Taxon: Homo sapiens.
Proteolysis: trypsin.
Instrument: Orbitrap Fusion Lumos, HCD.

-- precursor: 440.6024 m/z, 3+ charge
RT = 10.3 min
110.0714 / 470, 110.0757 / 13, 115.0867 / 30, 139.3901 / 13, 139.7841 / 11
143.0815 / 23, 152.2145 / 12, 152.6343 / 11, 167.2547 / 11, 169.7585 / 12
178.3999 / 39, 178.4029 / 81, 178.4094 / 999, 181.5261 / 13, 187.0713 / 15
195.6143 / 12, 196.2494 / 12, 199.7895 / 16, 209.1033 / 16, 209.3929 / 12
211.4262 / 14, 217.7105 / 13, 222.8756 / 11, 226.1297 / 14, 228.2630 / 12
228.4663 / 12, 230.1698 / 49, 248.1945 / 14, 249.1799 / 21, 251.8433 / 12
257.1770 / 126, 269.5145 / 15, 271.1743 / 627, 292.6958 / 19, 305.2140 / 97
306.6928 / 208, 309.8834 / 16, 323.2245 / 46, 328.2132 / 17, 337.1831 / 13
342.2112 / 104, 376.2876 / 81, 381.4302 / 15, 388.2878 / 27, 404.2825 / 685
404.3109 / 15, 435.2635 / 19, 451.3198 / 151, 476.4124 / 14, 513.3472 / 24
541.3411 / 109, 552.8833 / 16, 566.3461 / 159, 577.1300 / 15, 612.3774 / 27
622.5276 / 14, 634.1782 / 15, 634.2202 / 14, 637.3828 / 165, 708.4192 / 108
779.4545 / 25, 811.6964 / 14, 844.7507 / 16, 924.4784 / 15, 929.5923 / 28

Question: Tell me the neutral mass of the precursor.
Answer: The value is 1318.785 Da, the product of (m/z − 1.00728) and 3.

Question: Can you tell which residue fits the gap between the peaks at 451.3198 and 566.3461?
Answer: Delta = 115.0263; match: aspartate (D) (residue mass 115.0269).

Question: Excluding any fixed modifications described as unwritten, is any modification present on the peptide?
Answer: Yes, record a TMTpro tag on the N-terminus and a TMTpro tag on K7.

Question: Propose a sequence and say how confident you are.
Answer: (+304.21)-VHAAADK(+304.21), near certain, 99%

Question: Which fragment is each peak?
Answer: {"110.0714": "imm. H", "115.0867": "AA-CO internal", "143.0815": "AA internal", "187.0713": "AD internal", "209.1033": "HA internal", "271.1743": "b2++", "305.2140": "whole tag", "306.6928": "b3++", "342.2112": "b4++", "376.2876": "a1+", "404.2825": "b1+", "451.3198": "y1+", "513.3472": "a2+", "541.3411": "b2+", "566.3461": "y2+", "612.3774": "b3+", "637.3828": "y3+", "708.4192": "y4+", "779.4545": "y5+"}

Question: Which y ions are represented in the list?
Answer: y1, y2, y3, y4 and y5.

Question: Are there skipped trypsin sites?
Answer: It has none.

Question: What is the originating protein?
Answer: Cyclin-T1 (CCNT1, O60563), residues 486 to 492.

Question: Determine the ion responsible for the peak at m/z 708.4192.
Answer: What appears at m/z 708.4192 is y4+, namely the last 4 residues (AADK), charge 1+.